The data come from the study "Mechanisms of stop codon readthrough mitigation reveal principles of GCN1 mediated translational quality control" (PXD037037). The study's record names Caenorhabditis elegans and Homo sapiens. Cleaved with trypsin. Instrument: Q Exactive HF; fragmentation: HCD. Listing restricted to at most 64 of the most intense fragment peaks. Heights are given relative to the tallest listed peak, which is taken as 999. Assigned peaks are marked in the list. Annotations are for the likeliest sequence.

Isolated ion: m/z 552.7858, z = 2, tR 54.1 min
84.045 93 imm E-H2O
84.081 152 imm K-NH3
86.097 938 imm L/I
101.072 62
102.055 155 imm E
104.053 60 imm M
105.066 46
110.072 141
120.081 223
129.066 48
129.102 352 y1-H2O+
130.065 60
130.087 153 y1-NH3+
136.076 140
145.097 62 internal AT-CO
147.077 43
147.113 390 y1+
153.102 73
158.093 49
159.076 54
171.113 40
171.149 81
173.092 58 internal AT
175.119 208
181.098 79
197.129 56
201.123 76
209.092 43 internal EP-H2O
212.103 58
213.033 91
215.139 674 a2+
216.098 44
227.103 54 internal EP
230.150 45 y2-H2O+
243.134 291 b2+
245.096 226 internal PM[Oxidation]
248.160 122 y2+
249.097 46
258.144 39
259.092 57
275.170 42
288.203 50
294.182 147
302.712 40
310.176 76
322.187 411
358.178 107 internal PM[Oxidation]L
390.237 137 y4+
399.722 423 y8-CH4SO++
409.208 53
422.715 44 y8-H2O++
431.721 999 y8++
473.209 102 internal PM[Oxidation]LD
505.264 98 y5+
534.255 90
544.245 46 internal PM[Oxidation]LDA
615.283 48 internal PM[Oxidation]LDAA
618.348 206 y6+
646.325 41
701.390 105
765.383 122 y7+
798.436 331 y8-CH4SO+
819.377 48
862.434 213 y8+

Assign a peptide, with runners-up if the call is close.
* IEPM[Oxidation]LDAATK	secure, 99%

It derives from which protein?
DNA topoisomerase 2 top-2 (top-2, Q23670, Caenorhabditis elegans), residues 1275 to 1284.

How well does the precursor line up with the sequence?
The calculated value is m/z 552.7839, and the resulting error is +3.4 ppm.

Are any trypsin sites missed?
Zero.